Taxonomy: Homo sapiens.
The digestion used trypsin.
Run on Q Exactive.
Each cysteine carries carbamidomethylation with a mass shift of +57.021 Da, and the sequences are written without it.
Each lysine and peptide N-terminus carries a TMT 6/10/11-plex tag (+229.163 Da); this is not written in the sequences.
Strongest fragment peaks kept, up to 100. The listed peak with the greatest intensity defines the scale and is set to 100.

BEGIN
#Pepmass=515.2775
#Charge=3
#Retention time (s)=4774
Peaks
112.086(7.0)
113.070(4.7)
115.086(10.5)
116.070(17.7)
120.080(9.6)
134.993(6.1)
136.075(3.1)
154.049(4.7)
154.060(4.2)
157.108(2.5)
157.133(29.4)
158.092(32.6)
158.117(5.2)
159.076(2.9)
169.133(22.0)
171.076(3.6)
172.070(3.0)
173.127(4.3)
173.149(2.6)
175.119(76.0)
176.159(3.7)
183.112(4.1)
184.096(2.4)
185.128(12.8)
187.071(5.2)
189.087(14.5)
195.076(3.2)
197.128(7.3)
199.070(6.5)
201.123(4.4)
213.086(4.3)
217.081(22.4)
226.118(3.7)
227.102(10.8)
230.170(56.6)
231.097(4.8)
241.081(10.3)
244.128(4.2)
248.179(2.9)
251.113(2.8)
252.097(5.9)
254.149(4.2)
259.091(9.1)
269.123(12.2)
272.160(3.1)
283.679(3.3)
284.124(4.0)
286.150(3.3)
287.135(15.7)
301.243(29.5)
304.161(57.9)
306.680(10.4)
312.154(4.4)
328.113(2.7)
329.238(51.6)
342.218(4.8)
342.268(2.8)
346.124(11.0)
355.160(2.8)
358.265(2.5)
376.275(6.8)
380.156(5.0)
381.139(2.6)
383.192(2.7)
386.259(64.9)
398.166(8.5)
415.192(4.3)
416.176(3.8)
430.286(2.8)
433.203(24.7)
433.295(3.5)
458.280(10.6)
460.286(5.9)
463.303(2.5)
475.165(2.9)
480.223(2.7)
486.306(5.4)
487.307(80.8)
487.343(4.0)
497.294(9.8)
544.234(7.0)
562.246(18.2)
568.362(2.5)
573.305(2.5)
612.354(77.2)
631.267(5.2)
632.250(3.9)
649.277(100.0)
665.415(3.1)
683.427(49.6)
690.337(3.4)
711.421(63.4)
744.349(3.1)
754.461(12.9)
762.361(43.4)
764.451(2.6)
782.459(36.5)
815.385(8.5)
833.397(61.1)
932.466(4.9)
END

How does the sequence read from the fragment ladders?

With m/z 515.2775 and charge 3+, the precursor has a neutral mass of 1542.811 Da.

y fragments, read from the C-terminus, starting with one water and one proton (19.018):
y1 175.119: +156.101 = R
y2 304.161: +129.042 = E
y3 433.203: +129.042 = E
y4 562.246: +129.043 = E
y5 649.277: +87.031 = S
y6 762.361: +113.084 = L/I
y7 833.397: +71.036 = A
y8 932.466: +99.069 = V
Whole peptide (MH+) minus the last y ion: 611.35 = a gap, left open

b series from the N-terminal end, starting value H+ (1.007):
b1 329.238: +328.231 = V with the terminal +229.16
b2 386.259: +57.021 = G
b4 612.354: +226.095 = tentatively E + P, order unknown
b5 711.421: +99.067 = V
b6 782.459: +71.038 = A

Result: VG<226.095>VALSEEER, incomplete where a mass is shown. L stands for leucine or isoleucine, which have the same mass.

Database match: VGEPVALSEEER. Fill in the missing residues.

226.095 Da is EP, whose residues add up to 226.095.
Its calculated mass is 1542.809 Da, and the precursor gives 1542.811.

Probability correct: 0.99
Assigned peaks: 112.09 = imm. R-17, 157.11 = y1-18, 157.13 = internal-AL-28, 158.09 = y1-17, 159.08 = internal-GE-28, 169.13 = internal-PV-28, 173.13 = internal-LS-28, 175.12 = y1, 183.11 = internal-LS-18, 185.13 = internal-AL, 187.07 = internal-GE, 189.09 = internal-SE-28, 197.13 = internal-PV, 199.07 = internal-SE-18, 201.12 = internal-LS, 217.08 = internal-SE, 227.10 = internal-EP, 230.17 = intact tag, 231.10 = internal-EE-28, 241.08 = internal-EE-18, 254.15 = internal-ALS-18, 259.09 = internal-EE, 272.16 = internal-ALS, 284.12 = internal-GEP, 286.15 = y2-18, 287.14 = y2-17, 301.24 = a1, 304.16 = y2, 328.11 = internal-SEE-18, 329.24 = b1, 346.12 = internal-SEE, 358.27 = a2, 383.19 = internal-GEPV, 386.26 = b2, 415.19 = y3-18, 416.18 = y3-17, 433.20 = y3, 475.17 = internal-SEEE, 487.31 = a3, 497.29 = b3-18, 544.23 = y4-18, 562.25 = y4, 612.35 = b4, 631.27 = y5-18, 632.25 = y5-17, 649.28 = y5, 683.43 = a5, 711.42 = b5, 744.35 = y6-18, 754.46 = a6, 762.36 = y6, 764.45 = b6-18, 782.46 = b6, 815.39 = y7-18, 833.40 = y7, 932.47 = y8